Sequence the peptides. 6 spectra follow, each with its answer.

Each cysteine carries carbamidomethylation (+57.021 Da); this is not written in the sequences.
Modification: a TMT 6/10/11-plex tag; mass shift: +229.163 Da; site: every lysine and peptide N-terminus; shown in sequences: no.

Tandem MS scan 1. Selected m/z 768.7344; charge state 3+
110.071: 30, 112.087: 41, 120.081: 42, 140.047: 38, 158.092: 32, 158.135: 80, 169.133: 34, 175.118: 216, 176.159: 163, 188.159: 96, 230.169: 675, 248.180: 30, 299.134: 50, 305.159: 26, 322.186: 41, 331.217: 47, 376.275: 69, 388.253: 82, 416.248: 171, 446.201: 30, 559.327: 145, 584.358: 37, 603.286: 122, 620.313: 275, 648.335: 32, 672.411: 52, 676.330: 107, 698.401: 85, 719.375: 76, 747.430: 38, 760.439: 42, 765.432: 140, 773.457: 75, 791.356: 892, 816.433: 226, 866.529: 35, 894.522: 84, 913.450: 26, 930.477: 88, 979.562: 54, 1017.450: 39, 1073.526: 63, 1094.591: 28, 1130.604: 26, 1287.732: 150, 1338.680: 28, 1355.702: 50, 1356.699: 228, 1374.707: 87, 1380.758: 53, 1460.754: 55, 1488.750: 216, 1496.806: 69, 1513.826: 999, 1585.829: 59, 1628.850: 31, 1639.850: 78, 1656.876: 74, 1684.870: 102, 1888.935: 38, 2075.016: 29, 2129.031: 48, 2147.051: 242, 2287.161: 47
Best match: WMEDPEKNPVPSNFR - 99%
Interpreted peaks:
- Imm-R-17, 112.09
- Imm-F, 120.08
- y1-17, 158.09
- y1, 175.12
- cleaved tag, 230.17
- PSN internal, 299.13
- y2-17, 305.16
- y2, 322.19
- a1, 388.25
- b1, 416.25
- PSNF internal, 446.20
- PEK internal, 584.36
- y5-17, 603.29
- y5, 620.31
- a3, 648.34
- b3, 676.33
- PEKN internal, 698.40
- y6, 719.38
- b4, 791.36
- y7, 816.43
- PEKNPV internal, 894.52
- y8-17, 913.45
- y8, 930.48
- b6, 1017.45
- y9, 1287.73
- b7-18, 1356.70
- b7, 1374.71
- a8, 1460.75
- b8, 1488.75
- y11-17, 1496.81
- y11, 1513.83
- y12, 1628.85
- a10, 1656.88
- b10, 1684.87
- y14, 1888.94

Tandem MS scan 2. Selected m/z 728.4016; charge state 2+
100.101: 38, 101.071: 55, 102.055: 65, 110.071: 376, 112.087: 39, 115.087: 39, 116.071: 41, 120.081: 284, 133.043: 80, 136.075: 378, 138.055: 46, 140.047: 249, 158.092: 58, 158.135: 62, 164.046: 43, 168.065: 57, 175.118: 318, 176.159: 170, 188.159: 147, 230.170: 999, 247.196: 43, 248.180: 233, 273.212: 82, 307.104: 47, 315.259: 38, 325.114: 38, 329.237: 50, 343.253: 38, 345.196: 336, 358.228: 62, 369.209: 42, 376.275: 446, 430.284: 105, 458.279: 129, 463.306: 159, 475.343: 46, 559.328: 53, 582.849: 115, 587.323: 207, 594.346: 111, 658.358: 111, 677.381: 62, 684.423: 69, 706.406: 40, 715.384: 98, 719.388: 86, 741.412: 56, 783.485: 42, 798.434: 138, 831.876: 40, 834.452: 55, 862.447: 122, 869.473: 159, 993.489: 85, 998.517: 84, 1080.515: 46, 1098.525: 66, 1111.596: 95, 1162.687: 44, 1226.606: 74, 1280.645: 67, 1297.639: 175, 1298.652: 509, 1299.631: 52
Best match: DLEAGFMSK - 99%
Interpreted peaks:
- Imm-E, 102.06
- Imm-F, 120.08
- cleaved tag, 230.17
- b1, 345.20
- y1, 376.28
- a2, 430.28
- b2, 458.28
- y2, 463.31
- a3, 559.33
- b3, 587.32
- y3, 594.35
- b4, 658.36
- b5, 715.38
- p-18(2+), 719.39
- y4, 741.41
- y5, 798.43
- a6, 834.45
- b6, 862.45
- y6, 869.47
- b7, 993.49
- y7, 998.52
- b8, 1080.52
- y8, 1111.60

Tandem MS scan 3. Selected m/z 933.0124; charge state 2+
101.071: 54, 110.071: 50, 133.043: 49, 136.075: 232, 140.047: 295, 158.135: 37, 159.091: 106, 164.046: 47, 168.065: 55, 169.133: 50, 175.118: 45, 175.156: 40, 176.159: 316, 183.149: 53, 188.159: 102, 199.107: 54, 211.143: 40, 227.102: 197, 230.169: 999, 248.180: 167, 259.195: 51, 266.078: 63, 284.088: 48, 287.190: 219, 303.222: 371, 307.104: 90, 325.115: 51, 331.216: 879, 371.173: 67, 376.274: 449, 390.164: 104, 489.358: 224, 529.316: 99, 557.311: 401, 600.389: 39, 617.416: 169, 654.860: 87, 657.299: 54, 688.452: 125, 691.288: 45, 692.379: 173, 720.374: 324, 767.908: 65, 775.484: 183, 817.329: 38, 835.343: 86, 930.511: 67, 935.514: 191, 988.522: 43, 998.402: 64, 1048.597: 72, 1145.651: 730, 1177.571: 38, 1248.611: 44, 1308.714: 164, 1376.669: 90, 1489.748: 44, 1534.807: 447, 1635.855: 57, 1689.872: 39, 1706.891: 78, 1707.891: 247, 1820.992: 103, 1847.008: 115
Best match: TPEYPLCSAQLK - 99%
Interpreted peaks:
- Imm-Q, 101.07
- Imm-C(cam), 133.04
- Imm-Y, 136.08
- PL-28 internal, 183.15
- PE-28 internal, 199.11
- PL internal, 211.14
- PE internal, 227.10
- cleaved tag, 230.17
- a1, 303.22
- b1, 331.22
- PLC internal, 371.17
- y1, 376.27
- PEY internal, 390.16
- y2, 489.36
- a3, 529.32
- b3, 557.31
- y3-17, 600.39
- y3, 617.42
- y9(2+), 654.86
- PLCSAQ internal, 657.30
- y4, 688.45
- a4, 692.38
- b4, 720.37
- y11(2+), 767.91
- y5, 775.48
- b6, 930.51
- y6, 935.51
- y7, 1048.60
- y8, 1145.65
- b8, 1177.57
- b9, 1248.61
- y9, 1308.71
- b10, 1376.67
- b11, 1489.75
- y11, 1534.81

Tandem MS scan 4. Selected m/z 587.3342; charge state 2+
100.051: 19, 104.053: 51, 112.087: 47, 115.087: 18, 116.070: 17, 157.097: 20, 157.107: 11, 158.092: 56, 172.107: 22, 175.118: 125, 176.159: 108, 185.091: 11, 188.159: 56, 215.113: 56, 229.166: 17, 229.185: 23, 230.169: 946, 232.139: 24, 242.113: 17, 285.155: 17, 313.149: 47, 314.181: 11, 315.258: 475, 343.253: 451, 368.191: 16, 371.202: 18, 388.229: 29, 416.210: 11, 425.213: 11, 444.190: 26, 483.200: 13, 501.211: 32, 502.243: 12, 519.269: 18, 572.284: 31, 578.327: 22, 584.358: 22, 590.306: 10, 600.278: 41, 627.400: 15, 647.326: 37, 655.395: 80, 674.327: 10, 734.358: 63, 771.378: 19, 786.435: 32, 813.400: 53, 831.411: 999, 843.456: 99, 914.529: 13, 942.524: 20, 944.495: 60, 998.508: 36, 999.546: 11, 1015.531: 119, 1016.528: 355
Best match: IPSGAMGVGR - 99%
Interpreted peaks:
- Imm-M, 104.05
- Imm-R-17, 112.09
- GV internal, 157.10
- y1-18, 157.11
- y1-17, 158.09
- y1, 175.12
- PS internal, 185.09
- y2-17, 215.11
- cleaved tag, 230.17
- y2, 232.14
- PSG internal, 242.11
- PSGA internal, 313.15
- y3-17, 314.18
- a1, 315.26
- b1, 343.25
- y4-17, 371.20
- y4, 388.23
- y9(2+), 416.21
- PSGAM internal, 444.19
- PSGAMG internal, 501.21
- y5-17, 502.24
- y5, 519.27
- p-18(2+), 578.33
- b4, 584.36
- y6, 590.31
- a5, 627.40
- y7, 647.33
- b5, 655.40
- y8, 734.36
- b6, 786.44
- y9-18, 813.40
- y9, 831.41
- b7, 843.46
- a8, 914.53
- b8, 942.52
- b9, 999.55

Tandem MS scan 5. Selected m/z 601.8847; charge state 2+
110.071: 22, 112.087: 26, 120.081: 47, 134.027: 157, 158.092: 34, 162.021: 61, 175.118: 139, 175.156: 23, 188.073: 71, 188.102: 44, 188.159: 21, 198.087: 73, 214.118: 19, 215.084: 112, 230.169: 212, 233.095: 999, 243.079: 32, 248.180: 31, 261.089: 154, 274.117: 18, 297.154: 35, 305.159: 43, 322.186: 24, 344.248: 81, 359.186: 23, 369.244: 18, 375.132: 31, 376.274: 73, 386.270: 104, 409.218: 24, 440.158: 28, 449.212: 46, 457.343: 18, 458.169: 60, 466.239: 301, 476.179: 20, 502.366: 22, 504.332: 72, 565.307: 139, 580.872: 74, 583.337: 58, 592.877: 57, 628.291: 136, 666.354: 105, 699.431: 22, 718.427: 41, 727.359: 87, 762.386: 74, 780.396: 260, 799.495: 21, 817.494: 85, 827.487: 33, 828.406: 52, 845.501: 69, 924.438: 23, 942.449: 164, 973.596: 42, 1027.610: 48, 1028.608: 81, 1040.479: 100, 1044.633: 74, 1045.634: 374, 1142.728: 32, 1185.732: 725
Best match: RVDVGAK - 85%; alternatively something else - 15%
Interpreted peaks:
- Imm-R-17, 112.09
- cleaved tag, 230.17
- y1, 376.27
- b1, 386.27
- a2, 457.34
- y3, 504.33
- b3-17, 583.34
- p-18(2+), 592.88
- b4, 699.43
- y5, 718.43
- a6, 799.50
- y6, 817.49
- b6, 827.49

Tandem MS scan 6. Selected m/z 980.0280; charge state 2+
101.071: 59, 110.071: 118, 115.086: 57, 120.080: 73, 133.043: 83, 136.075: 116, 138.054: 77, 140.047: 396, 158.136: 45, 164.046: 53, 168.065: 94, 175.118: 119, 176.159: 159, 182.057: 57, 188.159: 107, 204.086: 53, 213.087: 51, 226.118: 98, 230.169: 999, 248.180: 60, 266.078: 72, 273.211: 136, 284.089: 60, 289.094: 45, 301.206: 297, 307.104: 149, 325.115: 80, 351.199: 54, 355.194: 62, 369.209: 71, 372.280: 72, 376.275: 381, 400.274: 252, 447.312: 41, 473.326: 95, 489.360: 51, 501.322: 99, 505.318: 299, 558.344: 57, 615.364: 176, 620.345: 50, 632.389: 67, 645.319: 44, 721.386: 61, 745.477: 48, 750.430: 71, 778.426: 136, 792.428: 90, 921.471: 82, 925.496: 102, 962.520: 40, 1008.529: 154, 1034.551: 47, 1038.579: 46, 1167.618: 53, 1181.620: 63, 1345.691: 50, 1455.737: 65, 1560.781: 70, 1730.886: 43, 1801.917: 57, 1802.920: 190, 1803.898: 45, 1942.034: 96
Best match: AVTNYFIEATDEK - 99%
Interpreted peaks:
- Imm-F, 120.08
- Imm-Y, 136.08
- cleaved tag, 230.17
- a1, 273.21
- b1, 301.21
- a2, 372.28
- y1, 376.28
- b2, 400.27
- a3, 473.33
- b3, 501.32
- y2, 505.32
- b4, 615.36
- y3, 620.35
- y4, 721.39
- a5, 750.43
- b5, 778.43
- y5, 792.43
- y6, 921.47
- b6, 925.50
- y7, 1034.55
- b7, 1038.58
- b8, 1167.62
- y8, 1181.62

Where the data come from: The sample originates from Nematostella vectensis. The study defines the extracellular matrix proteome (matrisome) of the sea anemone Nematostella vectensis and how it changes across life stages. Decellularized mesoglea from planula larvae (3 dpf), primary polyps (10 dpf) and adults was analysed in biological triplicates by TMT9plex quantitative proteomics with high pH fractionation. The digestion used trypsin. Spectrometer: Q Exactive.